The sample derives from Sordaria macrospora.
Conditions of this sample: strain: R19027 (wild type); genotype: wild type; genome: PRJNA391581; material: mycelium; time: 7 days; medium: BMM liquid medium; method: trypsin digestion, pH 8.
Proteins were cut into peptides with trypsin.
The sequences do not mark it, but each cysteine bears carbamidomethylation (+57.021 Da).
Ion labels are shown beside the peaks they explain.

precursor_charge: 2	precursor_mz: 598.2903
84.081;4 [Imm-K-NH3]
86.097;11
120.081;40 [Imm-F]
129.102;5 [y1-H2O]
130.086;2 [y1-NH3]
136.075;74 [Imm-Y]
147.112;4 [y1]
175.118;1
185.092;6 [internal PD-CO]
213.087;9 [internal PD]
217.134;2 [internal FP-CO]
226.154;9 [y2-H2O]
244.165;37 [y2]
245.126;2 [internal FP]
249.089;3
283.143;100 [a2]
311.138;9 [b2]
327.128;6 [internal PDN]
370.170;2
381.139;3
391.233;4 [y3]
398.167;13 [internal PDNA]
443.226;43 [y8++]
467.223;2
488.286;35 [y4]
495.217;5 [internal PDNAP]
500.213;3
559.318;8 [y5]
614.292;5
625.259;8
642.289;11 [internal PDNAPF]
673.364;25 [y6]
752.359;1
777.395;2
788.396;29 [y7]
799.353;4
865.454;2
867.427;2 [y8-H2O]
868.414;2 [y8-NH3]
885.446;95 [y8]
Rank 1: YFPDNAPFPK
Estimated confidence: 99%
Mods: none
Elemental formula: C59H78N12O15
Monoisotopic mass: 1194.5710 Da
Protein match: laccase (SMACR_06098, A0A8S8ZT16)
Residues: 591-600
Specificity: one end was not made by the enzyme
Residues the ladder does not order: Y1-F2